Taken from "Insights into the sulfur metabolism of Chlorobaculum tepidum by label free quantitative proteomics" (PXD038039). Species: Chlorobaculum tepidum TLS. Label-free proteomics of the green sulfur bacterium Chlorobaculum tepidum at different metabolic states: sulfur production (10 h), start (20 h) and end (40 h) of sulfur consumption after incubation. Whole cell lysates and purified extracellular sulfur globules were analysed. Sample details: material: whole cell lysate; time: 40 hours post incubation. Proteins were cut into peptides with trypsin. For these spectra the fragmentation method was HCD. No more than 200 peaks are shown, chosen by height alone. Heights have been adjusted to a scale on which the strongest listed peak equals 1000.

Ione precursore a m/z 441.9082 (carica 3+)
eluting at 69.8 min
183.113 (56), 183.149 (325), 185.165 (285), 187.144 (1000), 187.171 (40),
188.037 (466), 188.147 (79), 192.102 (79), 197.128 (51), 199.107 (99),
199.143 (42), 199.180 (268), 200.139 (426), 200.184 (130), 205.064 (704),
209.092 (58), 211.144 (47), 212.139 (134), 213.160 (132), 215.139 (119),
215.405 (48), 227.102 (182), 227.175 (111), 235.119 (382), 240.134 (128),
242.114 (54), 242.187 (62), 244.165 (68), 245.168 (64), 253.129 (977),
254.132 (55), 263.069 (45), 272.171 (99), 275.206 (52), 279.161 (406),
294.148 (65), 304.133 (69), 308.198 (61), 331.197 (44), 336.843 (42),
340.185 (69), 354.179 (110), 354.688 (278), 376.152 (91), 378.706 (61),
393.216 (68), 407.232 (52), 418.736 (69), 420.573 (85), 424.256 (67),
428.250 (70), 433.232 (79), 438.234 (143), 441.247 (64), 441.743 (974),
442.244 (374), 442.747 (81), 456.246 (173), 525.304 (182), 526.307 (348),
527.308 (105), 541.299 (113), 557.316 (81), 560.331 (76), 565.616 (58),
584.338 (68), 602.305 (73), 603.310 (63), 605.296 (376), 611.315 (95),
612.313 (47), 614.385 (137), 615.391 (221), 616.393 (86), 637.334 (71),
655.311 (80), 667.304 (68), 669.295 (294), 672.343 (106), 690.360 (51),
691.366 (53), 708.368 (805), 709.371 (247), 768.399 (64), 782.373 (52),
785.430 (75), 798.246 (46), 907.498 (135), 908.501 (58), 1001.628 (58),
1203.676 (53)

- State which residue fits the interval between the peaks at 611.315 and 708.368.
  Gap of 97.053 observed, consistent with residue mass 97.053 for proline (P).

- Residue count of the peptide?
  It contains 13 residues.

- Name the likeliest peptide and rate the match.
  1. GM(ox)VIAKPGSITPH [confident, 99%]

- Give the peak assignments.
  y2 (253.13), y3 (354.18), y6 (611.32), y7 (708.37), y7^2 (354.69), y8^2 (418.74), y9 (907.50), y11^2 (560.33), b2 (205.06), b3 (304.13), y2-H2O (235.12), y7-H2O (690.36), b3-CH4SO (240.13), b5-CH4SO (424.26), precursor-CH4SO^3 (420.57), int PGS (242.11), int PGSIT (456.25), y2 M+1 (254.13), y6 M+1 (612.31), y7 M+1 (709.37), y9 M+1 (908.50)